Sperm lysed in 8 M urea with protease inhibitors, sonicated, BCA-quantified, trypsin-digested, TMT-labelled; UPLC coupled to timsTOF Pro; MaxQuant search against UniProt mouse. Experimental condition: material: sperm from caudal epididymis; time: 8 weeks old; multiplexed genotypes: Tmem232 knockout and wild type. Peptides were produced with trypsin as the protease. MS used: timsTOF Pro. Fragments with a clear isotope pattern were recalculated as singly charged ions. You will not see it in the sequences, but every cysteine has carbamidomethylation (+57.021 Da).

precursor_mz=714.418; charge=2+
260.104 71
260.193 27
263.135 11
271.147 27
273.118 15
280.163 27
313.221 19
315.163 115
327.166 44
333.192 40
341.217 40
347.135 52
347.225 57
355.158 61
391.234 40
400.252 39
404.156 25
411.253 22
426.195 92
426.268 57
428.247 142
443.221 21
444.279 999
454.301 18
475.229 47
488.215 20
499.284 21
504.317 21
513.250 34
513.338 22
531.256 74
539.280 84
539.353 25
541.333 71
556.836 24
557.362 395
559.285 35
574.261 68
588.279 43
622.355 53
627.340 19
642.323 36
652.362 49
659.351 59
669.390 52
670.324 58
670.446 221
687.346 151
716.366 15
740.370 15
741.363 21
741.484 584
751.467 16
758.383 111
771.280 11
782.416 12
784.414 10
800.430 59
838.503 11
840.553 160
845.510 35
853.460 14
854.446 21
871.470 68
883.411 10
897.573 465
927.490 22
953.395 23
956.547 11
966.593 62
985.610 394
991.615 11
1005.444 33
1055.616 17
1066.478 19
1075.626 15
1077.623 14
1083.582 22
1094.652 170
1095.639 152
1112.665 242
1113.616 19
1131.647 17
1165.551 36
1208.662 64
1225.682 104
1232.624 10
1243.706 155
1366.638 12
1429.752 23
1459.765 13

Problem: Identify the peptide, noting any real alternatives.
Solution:
  AIMQSGVAIIPSLK - 99%

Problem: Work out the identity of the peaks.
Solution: 260.104 = int(MQ); 260.193 = y2; 273.118 = int(QSG); 315.163 = int(SGVA); 341.217 = int(GVAI); 347.135 = int(MQS); 347.225 = y3; 404.156 = int(MQSG); 426.268 = y4-H2O; 444.279 = y4; 513.250 = b5-H2O; 531.256 = b5; 539.353 = y5-H2O; 556.836 = y11²⁺; 557.362 = y5; 588.279 = b6; 622.355 = y12²⁺; 659.351 = a7; 670.324 = b7-NH3; 670.446 = y6; 687.346 = b7; 740.370 = b8-H2O; 741.363 = b8-NH3; 741.484 = y7; 758.383 = b8; 840.553 = y8; 853.460 = b9-H2O; 854.446 = b9-NH3; 871.470 = b9; 897.573 = y9; 966.593 = y10-H2O; 1094.652 = y11-H2O; 1095.639 = y11-NH3; 1112.665 = y11; 1225.682 = y12-H2O; 1243.706 = y12

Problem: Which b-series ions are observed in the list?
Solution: b5, b6, b7, b8 and b9.

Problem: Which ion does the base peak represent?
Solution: The ion observed at m/z 444.279 is y4. It represents the last 4 residues (PSLK), charge 1+.